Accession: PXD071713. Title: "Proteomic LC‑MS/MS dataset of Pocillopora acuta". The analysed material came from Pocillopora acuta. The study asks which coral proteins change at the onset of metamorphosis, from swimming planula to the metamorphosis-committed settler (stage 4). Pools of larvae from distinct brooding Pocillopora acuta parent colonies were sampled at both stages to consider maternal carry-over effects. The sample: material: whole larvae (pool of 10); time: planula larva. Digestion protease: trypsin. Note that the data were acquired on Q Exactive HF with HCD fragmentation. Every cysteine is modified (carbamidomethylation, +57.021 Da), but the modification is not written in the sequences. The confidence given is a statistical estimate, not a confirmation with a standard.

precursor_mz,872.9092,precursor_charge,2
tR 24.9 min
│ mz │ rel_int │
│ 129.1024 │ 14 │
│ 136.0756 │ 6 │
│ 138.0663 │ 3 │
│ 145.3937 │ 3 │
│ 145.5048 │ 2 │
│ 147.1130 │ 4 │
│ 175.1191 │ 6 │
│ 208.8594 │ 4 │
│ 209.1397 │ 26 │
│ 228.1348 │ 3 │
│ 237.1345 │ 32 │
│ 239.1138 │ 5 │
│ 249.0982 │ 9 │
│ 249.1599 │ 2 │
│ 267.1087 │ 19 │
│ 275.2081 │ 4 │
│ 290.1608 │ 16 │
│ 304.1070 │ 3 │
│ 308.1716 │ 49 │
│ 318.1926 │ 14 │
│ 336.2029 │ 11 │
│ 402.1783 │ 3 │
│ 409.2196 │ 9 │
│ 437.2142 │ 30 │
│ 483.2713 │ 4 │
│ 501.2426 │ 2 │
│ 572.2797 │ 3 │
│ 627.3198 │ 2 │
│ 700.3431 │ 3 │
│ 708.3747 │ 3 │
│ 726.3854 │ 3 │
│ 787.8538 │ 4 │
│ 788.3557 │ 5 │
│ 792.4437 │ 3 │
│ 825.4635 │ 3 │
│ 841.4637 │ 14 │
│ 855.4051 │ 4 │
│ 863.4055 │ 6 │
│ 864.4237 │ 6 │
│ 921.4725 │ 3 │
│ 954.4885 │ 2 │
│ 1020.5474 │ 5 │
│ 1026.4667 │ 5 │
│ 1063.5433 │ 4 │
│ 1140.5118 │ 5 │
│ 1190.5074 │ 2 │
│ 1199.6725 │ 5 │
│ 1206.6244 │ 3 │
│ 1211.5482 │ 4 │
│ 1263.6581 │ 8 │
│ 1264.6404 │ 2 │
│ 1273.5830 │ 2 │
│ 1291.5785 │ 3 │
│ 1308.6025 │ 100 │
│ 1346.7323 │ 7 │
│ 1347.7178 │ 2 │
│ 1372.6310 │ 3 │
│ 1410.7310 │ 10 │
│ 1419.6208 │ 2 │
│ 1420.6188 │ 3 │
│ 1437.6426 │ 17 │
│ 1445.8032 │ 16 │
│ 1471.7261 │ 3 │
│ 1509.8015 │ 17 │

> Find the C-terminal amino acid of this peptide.
Arginine, R.

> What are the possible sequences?
GLHEPANYYQAYYR
How sure: 0.99

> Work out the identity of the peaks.
175.1191: y1
501.2426: y3
572.2797: y4
700.3431: y5
863.4055: y6
1026.4667: y7
1140.5118: y8
1211.5482: y9
1308.6025: y10
1437.6426: y11
787.8538: y12^2
308.1716: b3
437.2142: b4
1291.5785: y10-17
1419.6208: y11-18
1420.6188: y11-17
290.1608: b3-18
409.2196: a4
239.1138: internal HE-28
249.0982: internal HE-18
267.1087: internal HE
136.0756: Imm-Y
788.3557: y12^2 iso1
Probably co-isolated: HVVFGSVVEGM[Oxidation]DVVKK (2+), giving y1 147.1130, b2 237.1345, y2 275.2081, b3 336.2029, b4 483.2713, b8 825.4635, y8 921.4725, y12 1263.6581, b12 1273.5830, y13 1410.7310, b14 1471.7261, y14 1509.8015